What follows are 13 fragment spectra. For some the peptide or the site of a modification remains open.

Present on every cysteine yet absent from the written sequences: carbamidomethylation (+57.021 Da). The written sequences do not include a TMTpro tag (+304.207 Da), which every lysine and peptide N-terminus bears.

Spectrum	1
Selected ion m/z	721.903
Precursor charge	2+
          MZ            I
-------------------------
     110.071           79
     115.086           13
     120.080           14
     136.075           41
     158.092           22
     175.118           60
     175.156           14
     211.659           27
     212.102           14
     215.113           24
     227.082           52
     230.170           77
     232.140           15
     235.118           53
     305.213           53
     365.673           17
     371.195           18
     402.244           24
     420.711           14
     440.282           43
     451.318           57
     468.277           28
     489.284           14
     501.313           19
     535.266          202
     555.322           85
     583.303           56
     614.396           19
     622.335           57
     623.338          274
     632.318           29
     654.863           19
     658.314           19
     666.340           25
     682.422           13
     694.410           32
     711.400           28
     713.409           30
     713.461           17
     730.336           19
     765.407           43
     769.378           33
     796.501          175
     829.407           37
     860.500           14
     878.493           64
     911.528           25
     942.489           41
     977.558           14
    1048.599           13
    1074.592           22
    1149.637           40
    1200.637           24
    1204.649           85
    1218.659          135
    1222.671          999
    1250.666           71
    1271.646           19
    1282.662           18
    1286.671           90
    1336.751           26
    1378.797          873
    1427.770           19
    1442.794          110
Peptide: YDM[Oxidation]VLVAVGR
Estimated confidence: good
Explained peaks:
y1 175.118
y2 232.140
y4 402.244
y5 501.313
y6 614.396
y7 713.461
y8 860.500
b1 468.277
b2 583.303
b3 730.336
b4 829.407
b5 942.489
y1-NH3 158.092
y2-NH3 215.113
y8-CH4SO 796.501
y9-CH4SO 911.528
b3-CH4SO 666.340
b4-CH4SO 765.407
b5-CH4SO 878.493
b6-CH4SO 977.558
b7-CH4SO 1048.599
b9-H2O 1250.666
a1 440.282
precursor 1442.794
imm Y 136.075
whole tag 305.213

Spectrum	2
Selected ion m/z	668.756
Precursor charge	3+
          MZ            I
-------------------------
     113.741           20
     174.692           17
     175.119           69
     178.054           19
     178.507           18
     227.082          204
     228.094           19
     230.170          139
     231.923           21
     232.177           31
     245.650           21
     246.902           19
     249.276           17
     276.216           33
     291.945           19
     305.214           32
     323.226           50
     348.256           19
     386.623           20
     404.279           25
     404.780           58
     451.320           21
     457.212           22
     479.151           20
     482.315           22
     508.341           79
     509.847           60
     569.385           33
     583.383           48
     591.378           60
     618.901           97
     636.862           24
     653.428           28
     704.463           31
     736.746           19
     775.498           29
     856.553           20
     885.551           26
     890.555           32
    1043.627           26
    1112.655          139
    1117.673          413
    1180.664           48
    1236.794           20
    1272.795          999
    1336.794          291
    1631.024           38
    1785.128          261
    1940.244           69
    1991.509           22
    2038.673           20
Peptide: AKPLFALM[Oxidation]GK
Estimated confidence: good
Explained peaks:
y1 451.320
y2 508.341
b2²⁺ 404.780
b4²⁺ 509.847
b5²⁺ 583.383
b6 1236.794
b6²⁺ 618.901
y3-CH4SO 591.378
y4-CH4SO 704.463
y5-CH4SO 775.498
a1 348.256
whole tag 305.214

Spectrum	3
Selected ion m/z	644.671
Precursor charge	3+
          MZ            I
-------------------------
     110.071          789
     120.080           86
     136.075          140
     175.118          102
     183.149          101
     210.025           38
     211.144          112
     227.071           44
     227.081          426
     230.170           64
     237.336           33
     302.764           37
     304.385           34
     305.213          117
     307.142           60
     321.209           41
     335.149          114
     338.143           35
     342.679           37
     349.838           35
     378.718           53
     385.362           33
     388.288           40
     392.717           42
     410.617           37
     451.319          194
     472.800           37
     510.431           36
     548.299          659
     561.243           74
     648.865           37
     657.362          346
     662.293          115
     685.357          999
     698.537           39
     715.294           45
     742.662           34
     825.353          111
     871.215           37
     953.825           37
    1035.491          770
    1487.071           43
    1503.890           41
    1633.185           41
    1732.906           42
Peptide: AGDHVIPIYTPECR
Estimated confidence: fair
Alternatives: AGDHVIPLYTPECR, speculative
These differ only by I and L, which have the same mass.
Explained peaks, taking the likeliest candidate:
y1 175.118
y2 335.149
y4 561.243
y5 662.293
y6 825.353
y8 1035.491
b3 548.299
b4 685.357
b5²⁺ 392.717
a4 657.362
internal-IP-CO 183.149
internal-IP 211.144
imm H 110.071
imm Y 136.075
whole tag 305.213

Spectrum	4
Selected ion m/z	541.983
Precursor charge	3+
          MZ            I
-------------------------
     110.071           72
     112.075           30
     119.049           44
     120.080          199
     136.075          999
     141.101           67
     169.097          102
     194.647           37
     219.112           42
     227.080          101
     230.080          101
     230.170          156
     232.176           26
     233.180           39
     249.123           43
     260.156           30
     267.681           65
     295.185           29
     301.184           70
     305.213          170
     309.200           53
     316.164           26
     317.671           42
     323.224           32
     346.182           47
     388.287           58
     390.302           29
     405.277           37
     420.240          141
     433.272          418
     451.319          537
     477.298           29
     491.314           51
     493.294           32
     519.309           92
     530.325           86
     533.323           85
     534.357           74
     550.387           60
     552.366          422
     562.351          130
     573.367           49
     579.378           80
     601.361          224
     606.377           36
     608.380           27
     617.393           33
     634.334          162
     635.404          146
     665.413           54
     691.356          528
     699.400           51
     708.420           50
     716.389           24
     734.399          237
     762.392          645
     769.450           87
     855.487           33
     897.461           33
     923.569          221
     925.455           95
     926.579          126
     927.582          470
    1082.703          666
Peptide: QPAPAFEQK
Estimated confidence: firm
Explained peaks:
y1 451.319
y2 579.378
y3 708.420
y4 855.487
b1 433.272
b2 530.325
b3 601.361
b5 769.450
y2-NH3 562.351
a1 405.277
a3 573.367
internal-PAF 316.164
imm F 120.080
whole tag 305.213

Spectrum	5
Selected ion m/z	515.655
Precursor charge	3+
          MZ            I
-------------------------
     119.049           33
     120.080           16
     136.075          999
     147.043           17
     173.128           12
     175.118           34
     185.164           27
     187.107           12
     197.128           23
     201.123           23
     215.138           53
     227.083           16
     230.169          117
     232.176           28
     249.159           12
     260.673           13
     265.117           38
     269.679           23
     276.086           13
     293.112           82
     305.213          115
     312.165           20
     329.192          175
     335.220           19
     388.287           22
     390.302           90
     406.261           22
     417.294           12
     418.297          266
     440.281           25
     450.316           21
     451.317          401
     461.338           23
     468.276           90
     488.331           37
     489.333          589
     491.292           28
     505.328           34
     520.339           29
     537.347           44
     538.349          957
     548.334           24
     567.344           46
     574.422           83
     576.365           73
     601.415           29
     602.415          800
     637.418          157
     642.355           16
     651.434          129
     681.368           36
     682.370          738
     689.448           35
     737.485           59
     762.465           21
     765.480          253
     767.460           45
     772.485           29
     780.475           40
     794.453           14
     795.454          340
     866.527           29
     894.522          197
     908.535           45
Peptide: YVDLIVSK
Estimated confidence: firm
Explained peaks:
y1 451.317
y2 538.349
y2²⁺ 269.679
y3 637.418
b1 468.276
b2 567.344
b3 682.370
b4 795.454
b5 908.535
y2-H2O 520.339
y2-H2O²⁺ 260.673
a1 440.281
a4 767.460
internal-VS 187.107
imm Y 136.075
whole tag 305.213

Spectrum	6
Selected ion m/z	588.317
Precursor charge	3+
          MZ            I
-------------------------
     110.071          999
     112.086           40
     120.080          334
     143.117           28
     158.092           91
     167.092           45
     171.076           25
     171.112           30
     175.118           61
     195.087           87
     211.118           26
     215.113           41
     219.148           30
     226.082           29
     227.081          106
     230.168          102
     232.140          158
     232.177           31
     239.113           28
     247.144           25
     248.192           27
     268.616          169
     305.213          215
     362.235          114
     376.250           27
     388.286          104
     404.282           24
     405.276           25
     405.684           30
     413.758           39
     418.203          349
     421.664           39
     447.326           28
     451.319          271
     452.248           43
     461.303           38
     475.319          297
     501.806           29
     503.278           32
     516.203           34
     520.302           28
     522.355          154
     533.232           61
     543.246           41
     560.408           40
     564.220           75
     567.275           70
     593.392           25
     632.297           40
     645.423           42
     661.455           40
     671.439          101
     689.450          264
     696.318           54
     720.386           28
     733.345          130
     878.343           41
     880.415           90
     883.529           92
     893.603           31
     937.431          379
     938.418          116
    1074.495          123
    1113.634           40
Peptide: GLLTHGFTVDGEGR
Estimated confidence: firm
Explained peaks:
y1 175.118
y2 232.140
y4 418.203
y5 533.232
y6 632.297
y7 733.345
y8 880.415
y9 937.431
y10 1074.495
b1 362.235
b2 475.319
b4 689.450
b5²⁺ 413.758
b6 883.529
y1-NH3 158.092
y2-NH3 215.113
y5-NH3 516.203
b4-H2O 671.439
b8-H2O 1113.634
a2 447.326
a3 560.408
a4 661.455
internal-HG-CO 167.092
internal-HG 195.087
internal-TH-CO 211.118
internal-TH 239.113
imm H 110.071
imm R-NH3 112.086
imm F 120.080
whole tag 305.213

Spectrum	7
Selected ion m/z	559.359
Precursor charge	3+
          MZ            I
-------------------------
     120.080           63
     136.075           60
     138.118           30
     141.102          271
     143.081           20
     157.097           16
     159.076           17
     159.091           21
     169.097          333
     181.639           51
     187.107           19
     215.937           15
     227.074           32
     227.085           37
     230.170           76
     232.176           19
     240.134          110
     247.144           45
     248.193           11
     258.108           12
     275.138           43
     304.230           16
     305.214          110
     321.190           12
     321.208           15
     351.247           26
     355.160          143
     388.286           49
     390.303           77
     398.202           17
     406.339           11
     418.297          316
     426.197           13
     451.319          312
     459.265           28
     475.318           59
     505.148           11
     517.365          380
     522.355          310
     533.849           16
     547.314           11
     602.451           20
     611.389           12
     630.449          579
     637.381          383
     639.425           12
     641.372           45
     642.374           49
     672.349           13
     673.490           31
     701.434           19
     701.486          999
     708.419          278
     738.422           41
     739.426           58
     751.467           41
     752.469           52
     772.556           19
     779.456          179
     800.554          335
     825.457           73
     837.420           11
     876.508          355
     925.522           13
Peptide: LVLAVPAADAK
Estimated confidence: firm
Explained peaks:
y1 451.319
y2 522.355
y3 637.381
y4 708.419
y5 779.456
y6 876.508
b1 418.297
b2 517.365
b3 630.449
b4 701.486
b5 800.554
a1 390.303
a3 602.451
a4 673.490
a5 772.556
internal-PA-CO 141.102
internal-AA 143.081
internal-PA 169.097
internal-PAA 240.134
internal-AAD 258.108
internal-PAAD 355.160
internal-PAADA 426.197
whole tag 305.214

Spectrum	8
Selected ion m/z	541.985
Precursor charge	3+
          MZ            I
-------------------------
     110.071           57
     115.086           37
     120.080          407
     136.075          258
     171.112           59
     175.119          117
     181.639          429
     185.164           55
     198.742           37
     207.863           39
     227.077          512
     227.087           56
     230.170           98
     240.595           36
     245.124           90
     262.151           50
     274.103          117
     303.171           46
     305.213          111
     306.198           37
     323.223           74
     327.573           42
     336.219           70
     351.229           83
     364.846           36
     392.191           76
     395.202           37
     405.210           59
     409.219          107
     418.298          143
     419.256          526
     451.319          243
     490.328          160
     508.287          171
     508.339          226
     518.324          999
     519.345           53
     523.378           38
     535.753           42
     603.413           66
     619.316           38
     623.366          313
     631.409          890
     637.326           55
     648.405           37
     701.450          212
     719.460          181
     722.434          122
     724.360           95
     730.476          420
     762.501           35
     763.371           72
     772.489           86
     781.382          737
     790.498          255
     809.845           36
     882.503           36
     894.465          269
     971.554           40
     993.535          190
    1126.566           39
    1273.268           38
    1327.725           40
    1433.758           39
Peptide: NVLVIGSEVFSR
Estimated confidence: firm
Explained peaks:
y1 175.119
y2 262.151
y3 409.219
y4 508.287
y5 637.326
y6 724.360
y7 781.382
y8 894.465
y9 993.535
b1 419.256
b2 518.324
b3 631.409
b4 730.476
y2-NH3 245.124
y3-NH3 392.191
y5-H2O 619.316
y7-H2O 763.371
a2 490.328
a3 603.413
internal-IG 171.112
internal-GSE 274.103
imm F 120.080
whole tag 305.213

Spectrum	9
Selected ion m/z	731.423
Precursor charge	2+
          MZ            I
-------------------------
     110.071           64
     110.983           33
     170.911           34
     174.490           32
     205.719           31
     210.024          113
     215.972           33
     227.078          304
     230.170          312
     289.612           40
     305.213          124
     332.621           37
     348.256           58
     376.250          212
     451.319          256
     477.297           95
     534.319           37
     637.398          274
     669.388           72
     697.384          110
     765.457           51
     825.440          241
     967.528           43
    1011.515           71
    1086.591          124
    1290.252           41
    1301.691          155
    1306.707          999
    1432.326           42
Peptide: ATGYQWK
Estimated confidence: firm
Explained peaks:
y1 451.319
y2 637.398
y3 765.457
y6 1086.591
b1 376.250
b2 477.297
b3 534.319
b4 697.384
b5 825.440
b6 1011.515
a1 348.256
a4 669.388
whole tag 305.213

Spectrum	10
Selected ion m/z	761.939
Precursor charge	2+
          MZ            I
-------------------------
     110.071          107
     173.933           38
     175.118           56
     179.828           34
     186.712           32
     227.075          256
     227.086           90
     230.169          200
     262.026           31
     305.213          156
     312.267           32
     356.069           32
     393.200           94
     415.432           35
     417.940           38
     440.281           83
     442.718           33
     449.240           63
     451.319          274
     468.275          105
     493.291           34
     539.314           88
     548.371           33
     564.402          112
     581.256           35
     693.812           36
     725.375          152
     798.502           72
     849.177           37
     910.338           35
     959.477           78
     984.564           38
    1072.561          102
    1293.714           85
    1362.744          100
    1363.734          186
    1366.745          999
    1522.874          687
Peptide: YAGESFIK
Estimated confidence: firm
Explained peaks:
y1 451.319
y2 564.402
y4 798.502
y6 984.564
b1 468.275
b2 539.314
b4 725.375
b6 959.477
b7 1072.561
a1 440.281
precursor 1522.874
whole tag 305.213

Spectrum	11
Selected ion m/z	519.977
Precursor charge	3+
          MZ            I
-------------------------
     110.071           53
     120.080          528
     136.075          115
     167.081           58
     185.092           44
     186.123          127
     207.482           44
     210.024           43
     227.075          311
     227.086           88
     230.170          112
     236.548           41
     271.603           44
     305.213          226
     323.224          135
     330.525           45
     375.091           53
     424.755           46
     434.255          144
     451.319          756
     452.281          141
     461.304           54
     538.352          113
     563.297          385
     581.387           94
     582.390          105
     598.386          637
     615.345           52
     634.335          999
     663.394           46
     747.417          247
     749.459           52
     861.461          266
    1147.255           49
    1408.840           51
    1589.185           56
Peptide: EEAINVFK
Estimated confidence: firm
Explained peaks:
y1 451.319
y2 598.386
b1 434.255
b2 563.297
b3 634.335
b4 747.417
b5 861.461
imm F 120.080
whole tag 305.213

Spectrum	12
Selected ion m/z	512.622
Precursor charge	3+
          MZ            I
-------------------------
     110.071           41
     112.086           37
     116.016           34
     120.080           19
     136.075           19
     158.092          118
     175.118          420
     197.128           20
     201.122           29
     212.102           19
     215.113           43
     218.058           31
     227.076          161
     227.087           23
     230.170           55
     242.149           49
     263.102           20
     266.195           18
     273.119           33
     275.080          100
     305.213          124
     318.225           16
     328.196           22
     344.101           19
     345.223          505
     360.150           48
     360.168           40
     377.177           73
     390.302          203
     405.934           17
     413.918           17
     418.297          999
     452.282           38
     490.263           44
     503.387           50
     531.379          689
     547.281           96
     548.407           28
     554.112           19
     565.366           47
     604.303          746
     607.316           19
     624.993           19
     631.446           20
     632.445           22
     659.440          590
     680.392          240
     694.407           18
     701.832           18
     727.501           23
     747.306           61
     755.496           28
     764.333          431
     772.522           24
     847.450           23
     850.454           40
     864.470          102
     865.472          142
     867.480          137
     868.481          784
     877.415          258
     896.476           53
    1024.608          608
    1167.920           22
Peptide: IIQLCGGLSDR
Estimated confidence: firm
Explained peaks:
y1 175.118
y3 377.177
y4 490.263
y5 547.281
y6 604.303
y7 764.333
y8 877.415
b1 418.297
b2 531.379
b3 659.440
b4 772.522
y1-NH3 158.092
y2-NH3 273.119
y3-NH3 360.150
y7-NH3 747.306
b4-NH3 755.496
a1 390.302
a2 503.387
a3 631.446
internal-LS 201.122
internal-CG 218.058
internal-IQ 242.149
internal-CGG 275.080
imm R-NH3 112.086
whole tag 305.213

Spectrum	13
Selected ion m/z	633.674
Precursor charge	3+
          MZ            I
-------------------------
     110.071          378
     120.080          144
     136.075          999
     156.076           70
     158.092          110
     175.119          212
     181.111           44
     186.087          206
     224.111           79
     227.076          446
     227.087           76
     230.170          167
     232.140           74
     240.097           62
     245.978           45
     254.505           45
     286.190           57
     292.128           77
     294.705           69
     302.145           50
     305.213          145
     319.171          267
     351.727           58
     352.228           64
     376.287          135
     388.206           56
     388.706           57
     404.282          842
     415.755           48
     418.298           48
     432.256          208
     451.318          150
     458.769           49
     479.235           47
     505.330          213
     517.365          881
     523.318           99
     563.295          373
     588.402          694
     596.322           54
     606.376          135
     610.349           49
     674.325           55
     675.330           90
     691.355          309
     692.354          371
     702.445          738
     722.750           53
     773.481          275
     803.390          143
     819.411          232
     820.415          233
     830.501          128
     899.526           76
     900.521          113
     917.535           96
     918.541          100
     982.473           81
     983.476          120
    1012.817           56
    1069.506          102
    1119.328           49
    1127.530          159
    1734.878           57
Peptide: VIANAGSYQQMLSGR
Estimated confidence: firm
Explained peaks:
y1 175.119
y2 232.140
y3 319.171
y4 432.256
y5 563.295
y6 691.355
y7 819.411
y8 982.473
y9 1069.506
b1 404.282
b2 517.365
b3 588.402
b4 702.445
b5 773.481
b6 830.501
b7 917.535
y1-NH3 158.092
y3-NH3 302.145
y6-NH3 674.325
b7-H2O 899.526
a1 376.287
internal-AN 186.087
internal-YQ 292.128
imm Y 136.075
whole tag 305.213
y7+i 820.415
b7+i 918.541

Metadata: Digestion: trypsin. What were the spectra measured on? Orbitrap Exploris 480. Fragments with a clear isotope pattern were recalculated as singly charged ions.